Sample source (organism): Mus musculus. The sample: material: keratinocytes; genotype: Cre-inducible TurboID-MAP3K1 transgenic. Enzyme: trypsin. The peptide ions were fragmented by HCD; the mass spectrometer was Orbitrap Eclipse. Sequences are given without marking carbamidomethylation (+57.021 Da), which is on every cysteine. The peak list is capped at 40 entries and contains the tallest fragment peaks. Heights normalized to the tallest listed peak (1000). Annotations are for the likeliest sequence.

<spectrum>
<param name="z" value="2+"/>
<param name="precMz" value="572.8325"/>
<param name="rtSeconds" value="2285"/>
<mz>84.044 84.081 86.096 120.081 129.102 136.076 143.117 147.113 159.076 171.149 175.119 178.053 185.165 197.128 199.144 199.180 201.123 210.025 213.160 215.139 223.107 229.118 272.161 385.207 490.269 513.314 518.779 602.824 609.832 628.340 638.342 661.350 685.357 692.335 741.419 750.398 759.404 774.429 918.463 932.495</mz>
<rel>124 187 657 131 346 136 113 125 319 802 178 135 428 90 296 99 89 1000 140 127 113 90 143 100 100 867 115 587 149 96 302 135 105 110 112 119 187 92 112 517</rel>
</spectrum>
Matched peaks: 86.10 [immonium L/I], 932.50 [y9], 185.17 [a2], 129.10 [y1-18], 84.08 [immonium K-17], 272.16 [internal ISA], 213.16 [b2], 661.35 [y6], 147.11 [y1], 84.04 [immonium Q-17], 774.43 [y7]
Likeliest peptide: VISALADLQSK (0.90)
Modified residues: none; Elemental formula: C50H89N13O17; Theoretical neutral mass: 1143.6499 Da; Mass error: +0.4 ppm; Backbone bonds with an ion: 4 of 10; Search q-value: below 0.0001; Source protein: Kinesin-like protein KIF1C (Kif1c, O35071); Protein's organism: Mus musculus; Observed mass: 1143.650 Da; Stretches of unproven order: V1-I2, S3-A4, A6-S10